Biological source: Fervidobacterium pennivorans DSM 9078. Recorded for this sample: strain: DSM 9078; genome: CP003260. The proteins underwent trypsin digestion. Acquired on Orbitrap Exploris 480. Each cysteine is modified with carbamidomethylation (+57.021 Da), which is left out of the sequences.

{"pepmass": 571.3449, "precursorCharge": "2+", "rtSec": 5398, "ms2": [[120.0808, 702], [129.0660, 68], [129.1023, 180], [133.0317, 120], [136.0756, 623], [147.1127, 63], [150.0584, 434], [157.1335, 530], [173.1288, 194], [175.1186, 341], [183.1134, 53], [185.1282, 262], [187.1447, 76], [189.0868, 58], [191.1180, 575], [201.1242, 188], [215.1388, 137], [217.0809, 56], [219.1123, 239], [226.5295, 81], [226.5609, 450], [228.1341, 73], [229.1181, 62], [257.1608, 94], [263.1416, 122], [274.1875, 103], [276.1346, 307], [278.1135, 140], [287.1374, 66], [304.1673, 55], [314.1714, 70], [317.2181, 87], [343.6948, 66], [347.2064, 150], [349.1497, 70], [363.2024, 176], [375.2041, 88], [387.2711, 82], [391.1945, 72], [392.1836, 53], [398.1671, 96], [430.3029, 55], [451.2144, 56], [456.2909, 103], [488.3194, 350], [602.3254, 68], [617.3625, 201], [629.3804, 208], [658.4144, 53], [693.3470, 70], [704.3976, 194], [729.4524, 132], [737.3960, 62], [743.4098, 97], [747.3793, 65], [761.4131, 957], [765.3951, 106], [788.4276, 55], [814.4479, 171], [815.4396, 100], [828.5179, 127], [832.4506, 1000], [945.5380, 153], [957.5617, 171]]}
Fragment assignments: 129.1023 (y1-H2O), 147.1127 (y1), 157.1335 (a2), 185.1282 (b2), 314.1714 (b3), 317.2181 (y3), 430.3029 (y4), 658.4144 (y6), 729.4524 (y7), 828.5179 (y8), 957.5617 (y9)
Shortlist:
1) AIEVADLLGIK [90%]
Modifications: none | Formula: C52H92N12O16 | Error: -0.2 ppm | Share of listed intensity explained: 14% | Bond coverage: 7 of 10 | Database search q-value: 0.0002 | Protein: ABC-type branched-chain amino acid transport systems, ATPase component (Ferpe_0632, H9UB68) | Location: 129-139